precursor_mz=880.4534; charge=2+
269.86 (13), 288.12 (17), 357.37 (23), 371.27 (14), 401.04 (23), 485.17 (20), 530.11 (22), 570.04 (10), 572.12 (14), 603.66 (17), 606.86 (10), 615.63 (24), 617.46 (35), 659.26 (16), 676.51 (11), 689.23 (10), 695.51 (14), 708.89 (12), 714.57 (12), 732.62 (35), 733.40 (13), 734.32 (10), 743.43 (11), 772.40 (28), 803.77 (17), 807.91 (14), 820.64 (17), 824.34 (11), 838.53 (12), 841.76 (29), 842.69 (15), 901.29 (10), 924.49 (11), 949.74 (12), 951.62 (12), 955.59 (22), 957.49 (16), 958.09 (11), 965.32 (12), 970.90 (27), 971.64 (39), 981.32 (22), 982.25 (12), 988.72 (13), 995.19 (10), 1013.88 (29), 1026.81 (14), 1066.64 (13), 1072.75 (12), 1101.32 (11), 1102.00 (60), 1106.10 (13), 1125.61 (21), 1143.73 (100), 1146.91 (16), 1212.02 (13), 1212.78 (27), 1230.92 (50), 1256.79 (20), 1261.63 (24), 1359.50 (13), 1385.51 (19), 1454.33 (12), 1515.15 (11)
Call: (ac)-SSALEELQKDLEEVK (high, 99%)
Modified residues: acetylation on the N-terminus
Elemental formula: C75H126N18O30
Bonds covered: 7 of 14
Source protein: Calcyclin-binding protein (CACYBP, Q3T168)
Precursor neutral mass: 1758.892 Da
Order not shown by the fragments: S1-A3, L4-E5, Q8-K9, E12-K15
Assignments: 288.12 = b(3), 357.37 = y(3)-H2O, 617.46 = y(5), 659.26 = b(6), 714.57 = y(6)-H2O, 732.62 = y(6), 772.40 = b(7), 971.64 = y(8)-NH3, 988.72 = y(8), 1102.00 = y(9), 1125.61 = b(10)-H2O, 1143.73 = b(10), 1212.78 = y(10)-H2O, 1230.92 = y(10), 1256.79 = b(11)

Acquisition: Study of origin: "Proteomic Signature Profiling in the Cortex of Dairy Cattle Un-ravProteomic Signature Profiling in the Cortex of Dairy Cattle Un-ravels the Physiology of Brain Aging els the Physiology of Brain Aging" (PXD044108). Organism: Bos taurus. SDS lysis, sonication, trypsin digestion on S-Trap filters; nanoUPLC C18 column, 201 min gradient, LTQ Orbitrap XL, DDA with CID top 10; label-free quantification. Experimental condition: material: brain cortex; health: healthy; treatment: adult (7-12 years). Proteins were cut into peptides with trypsin. Precursor fragmentation: CID. Low-resolution MS/MS; allow 0.5 m/z on fragment masses.